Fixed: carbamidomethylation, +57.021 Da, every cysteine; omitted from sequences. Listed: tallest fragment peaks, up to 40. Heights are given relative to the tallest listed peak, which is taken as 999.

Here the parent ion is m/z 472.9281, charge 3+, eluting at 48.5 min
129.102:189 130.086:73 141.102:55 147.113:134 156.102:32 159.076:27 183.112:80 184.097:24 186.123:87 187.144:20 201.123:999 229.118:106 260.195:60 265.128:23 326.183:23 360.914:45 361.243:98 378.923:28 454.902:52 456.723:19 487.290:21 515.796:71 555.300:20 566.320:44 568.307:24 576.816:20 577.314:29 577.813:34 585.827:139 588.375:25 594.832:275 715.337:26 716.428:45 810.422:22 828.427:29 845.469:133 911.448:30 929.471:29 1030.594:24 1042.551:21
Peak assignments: y1 (147.113), y2 (260.195), y3 (361.243), y5 (588.375), y6 (716.428), y7 (845.469), y8^2 (487.290), y9 (1030.594), y9^2 (515.796), y10^2 (566.320), y11^2 (594.832), b2 (229.118), y1-H2O (129.102), y1-NH3 (130.086), y11-H2O^2 (585.827), a2 (201.123), internal-GT (159.076), internal-GK (186.123)
First choice: DLGTGKEQNITIK 99%
Modifications: none | Molecular formula: C60H105N17O22 | Precursor mass error: +0.3 ppm | Bond coverage: 10 of 12 | Organism: Bacillus atrophaeus

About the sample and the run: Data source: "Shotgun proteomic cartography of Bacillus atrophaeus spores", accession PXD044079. Source organism: Bacillus atrophaeus ATCC 9372. The digest was prepared with trypsin. Measured on Q Exactive HF.